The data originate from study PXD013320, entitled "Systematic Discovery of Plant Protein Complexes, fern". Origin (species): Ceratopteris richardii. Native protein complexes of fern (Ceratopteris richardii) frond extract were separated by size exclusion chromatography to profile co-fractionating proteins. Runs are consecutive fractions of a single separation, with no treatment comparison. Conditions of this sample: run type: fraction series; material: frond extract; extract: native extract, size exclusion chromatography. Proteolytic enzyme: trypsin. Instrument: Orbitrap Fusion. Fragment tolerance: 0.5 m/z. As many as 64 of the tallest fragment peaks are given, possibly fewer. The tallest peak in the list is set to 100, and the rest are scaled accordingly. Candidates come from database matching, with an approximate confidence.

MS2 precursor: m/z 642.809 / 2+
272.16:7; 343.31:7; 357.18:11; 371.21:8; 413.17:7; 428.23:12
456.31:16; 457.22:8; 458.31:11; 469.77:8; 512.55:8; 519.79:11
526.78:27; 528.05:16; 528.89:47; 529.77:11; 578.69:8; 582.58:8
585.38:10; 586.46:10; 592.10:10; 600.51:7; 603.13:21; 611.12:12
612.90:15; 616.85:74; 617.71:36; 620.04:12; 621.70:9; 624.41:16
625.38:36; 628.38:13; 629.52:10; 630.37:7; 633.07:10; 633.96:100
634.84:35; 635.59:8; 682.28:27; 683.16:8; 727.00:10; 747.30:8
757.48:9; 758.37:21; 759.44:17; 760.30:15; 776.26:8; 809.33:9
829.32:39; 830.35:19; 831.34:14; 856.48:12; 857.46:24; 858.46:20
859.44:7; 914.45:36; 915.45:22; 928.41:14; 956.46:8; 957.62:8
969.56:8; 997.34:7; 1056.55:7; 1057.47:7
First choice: LDQVFGSFDEK - firm
Modifications: none
Molecular formula: C58H85N13O20
Calculated mass: 1283.6034 Da
Matched intensity: 36%
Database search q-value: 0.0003
Measured neutral mass: 1283.603 Da
Order taken from the database: L1-D2, F8-K11
Fragment assignments:
y5	625.38
y6	682.28
y7	829.32
y8	928.41
y9	1056.55
y9++	528.89
b3	357.18
b4	456.31
b5	603.13
b7	747.30
b5-H2O	585.38
a4	428.23
y10++ or b5-NH3	586.46
precursor-H2O++	633.96
y6 isotope	683.16
y7 isotope	830.35